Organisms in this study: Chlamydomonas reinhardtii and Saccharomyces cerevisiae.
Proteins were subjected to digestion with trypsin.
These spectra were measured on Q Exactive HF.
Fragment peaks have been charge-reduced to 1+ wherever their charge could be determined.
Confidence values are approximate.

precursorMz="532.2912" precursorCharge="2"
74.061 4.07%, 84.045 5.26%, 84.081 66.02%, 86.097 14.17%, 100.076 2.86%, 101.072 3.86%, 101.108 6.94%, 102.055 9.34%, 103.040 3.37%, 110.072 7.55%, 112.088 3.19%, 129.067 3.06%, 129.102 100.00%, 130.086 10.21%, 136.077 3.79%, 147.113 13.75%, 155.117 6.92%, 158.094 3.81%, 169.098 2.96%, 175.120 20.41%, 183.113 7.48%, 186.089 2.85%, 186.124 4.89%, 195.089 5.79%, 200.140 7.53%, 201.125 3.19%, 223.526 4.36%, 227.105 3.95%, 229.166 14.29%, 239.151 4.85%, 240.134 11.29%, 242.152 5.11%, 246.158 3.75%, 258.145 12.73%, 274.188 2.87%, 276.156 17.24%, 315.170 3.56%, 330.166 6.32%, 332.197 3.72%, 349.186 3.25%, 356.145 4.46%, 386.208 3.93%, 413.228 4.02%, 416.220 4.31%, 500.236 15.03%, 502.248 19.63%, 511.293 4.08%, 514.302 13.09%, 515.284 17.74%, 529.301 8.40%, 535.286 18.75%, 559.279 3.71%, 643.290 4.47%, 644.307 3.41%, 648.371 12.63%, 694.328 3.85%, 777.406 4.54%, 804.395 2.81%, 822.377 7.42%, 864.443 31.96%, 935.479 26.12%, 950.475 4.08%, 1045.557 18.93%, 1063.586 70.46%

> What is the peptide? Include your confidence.
1. KASEISVSSR - high

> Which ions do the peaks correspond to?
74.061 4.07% ?, 84.045 5.26% Imm-E-H2O, 84.081 66.02% Imm-K-NH3, 86.097 14.17% Imm-L/I, 100.076 2.86% ?, 101.072 3.86% ?, 101.108 6.94% a1+, 102.055 9.34% Imm-E, 103.040 3.37% ?, 110.072 7.55% ?, 112.088 3.19% Imm-R-NH3, 129.067 3.06% ?, 129.102 100.00% ?, 130.086 10.21% ?, 136.077 3.79% ?, 147.113 13.75% ?, 155.117 6.92% ?, 158.094 3.81% y1-NH3+, 169.098 2.96% ?, 175.120 20.41% y1+, 183.113 7.48% b2-NH3+, 186.089 2.85% ?, 186.124 4.89% ?, 195.089 5.79% ?, 200.140 7.53% b2+, 201.125 3.19% ?, 223.526 4.36% ?, 227.105 3.95% ?, 229.166 14.29% ?, 239.151 4.85% ?, 240.134 11.29% ?, 242.152 5.11% ?, 246.158 3.75% ?, 258.145 12.73% ?, 274.188 2.87% ?, 276.156 17.24% ?, 315.170 3.56% ?, 330.166 6.32% SEI internal, 332.197 3.72% ?, 349.186 3.25% y3+, 356.145 4.46% ?, 386.208 3.93% ?, 413.228 4.02% ?, 416.220 4.31% b4+, 500.236 15.03% ?, 502.248 19.63% ?, 511.293 4.08% b5-H2O+, 514.302 13.09% ?, 515.284 17.74% ?, 529.301 8.40% b5+, 535.286 18.75% y5+, 559.279 3.71% ?, 643.290 4.47% ?, 644.307 3.41% ?, 648.371 12.63% y6+, 694.328 3.85% ?, 777.406 4.54% y7+, 804.395 2.81% ?, 822.377 7.42% ?, 864.443 31.96% y8+, 935.479 26.12% y9+, 950.475 4.08% ?, 1045.557 18.93% ?, 1063.586 70.46% ?

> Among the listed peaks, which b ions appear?
b2, b4 and b5.